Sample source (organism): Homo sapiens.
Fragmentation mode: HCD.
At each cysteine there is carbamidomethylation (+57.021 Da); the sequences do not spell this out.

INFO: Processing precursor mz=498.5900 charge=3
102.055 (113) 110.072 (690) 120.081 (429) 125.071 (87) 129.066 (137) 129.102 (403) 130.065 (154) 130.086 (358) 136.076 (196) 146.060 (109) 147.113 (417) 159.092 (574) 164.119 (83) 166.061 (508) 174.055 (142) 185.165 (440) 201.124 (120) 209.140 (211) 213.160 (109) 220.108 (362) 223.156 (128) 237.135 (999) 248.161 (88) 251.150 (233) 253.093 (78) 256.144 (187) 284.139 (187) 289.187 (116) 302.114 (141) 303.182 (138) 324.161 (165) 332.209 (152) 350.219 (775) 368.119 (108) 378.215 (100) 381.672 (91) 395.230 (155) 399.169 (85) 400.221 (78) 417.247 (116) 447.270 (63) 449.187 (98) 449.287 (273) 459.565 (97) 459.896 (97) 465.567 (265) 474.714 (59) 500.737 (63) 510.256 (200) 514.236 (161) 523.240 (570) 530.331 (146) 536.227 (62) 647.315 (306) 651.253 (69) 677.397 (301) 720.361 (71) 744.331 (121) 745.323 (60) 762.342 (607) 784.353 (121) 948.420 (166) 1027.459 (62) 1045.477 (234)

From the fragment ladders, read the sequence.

At charge 3+, a precursor m/z of 498.5900 gives a neutral mass of 1492.748 Da.

Start at 19.018 (water plus a proton) and follow the y series from the C-terminus:
y1 147.113: +128.095 = K
y2 248.161: +101.048 = T
y3 395.230: +147.069 = F
y4 510.256: +115.026 = D
y5 647.315: +137.059 = H
y6 762.342: +115.027 = possibly D
y7 948.420: +186.078 = W
y8 1045.477: +97.057 = P
From the final y ion to the full peptide (MH+): 448.28 = a gap, left open

b series read N-terminus first; origin at a proton (1.007):
b2 237.135: +236.128 = a gap that fits H + V (order open)
b3 350.219: +113.084 = L/I
b4 449.287: +99.068 = V

That gives [gap 236.128]LVPW[gap 115.027]HDFTK; these steps do not settle the rest. Leu and Ile weigh the same, so both are written L.

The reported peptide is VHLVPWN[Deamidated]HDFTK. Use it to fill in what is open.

Gap 236.128 -> VH (236.127)
Gap 115.027 -> N[Deamidated] (115.027)
Calculated mass 1492.746 Da; observed 1492.748 Da.

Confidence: 0.99
Assigned peaks:
237.14 → b2
350.22 → b3
110.07 → imm H
762.34 → y6
159.09 → imm W
523.24 → y8²⁺
185.17 → LV-CO internal
120.08 → imm F
147.11 → y1
129.10 → y1-H2O
130.09 → y1-NH3
647.32 → y5
449.29 → b4
465.57 → y11³⁺
1045.48 → y8
251.15 → HL internal
209.14 → a2
510.26 → y4
284.14 → PW internal
256.14 → PW-CO internal
948.42 → y7
324.16 → y5²⁺
514.24 → y8-H2O²⁺
395.23 → y3
332.21 → b3-H2O
302.11 → WN[Deamidated] internal
223.16 → HL-CO internal
744.33 → y6-H2O
213.16 → LV internal
368.12 → N[Deamidated]HD internal
381.67 → y6²⁺
248.16 → y2
399.17 → PWN[Deamidated] internal
253.09 → N[Deamidated]H internal
651.25 → PWN[Deamidated]HD internal
447.27 → HLVP internal
1027.46 → y8-H2O
536.23 → PWN[Deamidated]H internal
474.71 → y7²⁺